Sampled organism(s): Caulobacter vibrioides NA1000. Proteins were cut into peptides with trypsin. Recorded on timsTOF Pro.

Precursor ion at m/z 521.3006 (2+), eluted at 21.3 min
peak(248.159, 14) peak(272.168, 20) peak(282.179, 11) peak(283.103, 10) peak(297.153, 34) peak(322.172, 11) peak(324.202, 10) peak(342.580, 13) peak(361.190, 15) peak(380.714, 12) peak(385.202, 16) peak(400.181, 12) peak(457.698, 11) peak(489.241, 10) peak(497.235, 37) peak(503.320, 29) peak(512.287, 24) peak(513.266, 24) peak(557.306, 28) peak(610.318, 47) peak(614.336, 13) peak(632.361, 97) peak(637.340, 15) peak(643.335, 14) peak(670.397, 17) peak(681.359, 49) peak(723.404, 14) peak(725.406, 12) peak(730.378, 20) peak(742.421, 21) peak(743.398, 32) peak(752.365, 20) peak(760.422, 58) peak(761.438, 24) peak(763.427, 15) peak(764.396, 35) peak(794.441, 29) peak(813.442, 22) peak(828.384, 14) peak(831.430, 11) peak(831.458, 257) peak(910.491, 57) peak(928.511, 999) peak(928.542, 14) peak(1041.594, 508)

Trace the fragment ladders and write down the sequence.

Given a precursor m/z of 521.3006 and a charge of 2+, the neutral mass equals 1040.587 Da.

y series (read from the C-terminus; start 19.018, water plus a proton):
y2 248.159: +229.141 = a gap that fits K + T (order open)
y(n) 503.320: +255.161 = a gap that fits R + V (order open)
y(n) 632.361: +129.041 = E
y(n) 760.422: +128.061 = Q
y(n) 831.458: +71.036 = A
y(n) 928.511: +97.053 = P
Mass difference, last y ion to MH+: 113.08 = L/I

The b series is read from the N-terminus and starts from a proton (1.007):
b(n) 282.179: +281.172 = a gap of unknown composition
b(n) 610.318: +328.139 = a gap of unknown composition
b(n) 723.404: +113.086 = L/I
b(n) 794.441: +71.037 = A
What is left from the last b ion to MH+ less water: 229.14 = a gap that fits K + T (order open)

The complement of y 503.320 lies 71.04 from b 610.318: A

So far the sequence reads LPAQEALA<gap 229.141>, with masses in place of the unread parts. Mass does not tell L from I, so L stands for either.

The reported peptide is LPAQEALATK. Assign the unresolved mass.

229.141 Da is TK, whose residues add up to 229.143.
The peptide's calculated mass is 1040.587 Da.

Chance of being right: 0.99
Labelled peaks: 248.159: y2 | 503.320: y5 | 632.361: y6 | 760.422: y7 | 380.714: y7++ | 831.458: y8 | 928.511: y9 | 282.179: b3 | 610.318: b6 | 723.404: b7 | 794.441: b8 | 743.398: y7-NH3 | 813.442: y8-H2O | 910.491: y9-H2O | 1041.594: precursor | 297.153: internal PAQ | 400.181: internal AQEA | 497.235: internal PAQEA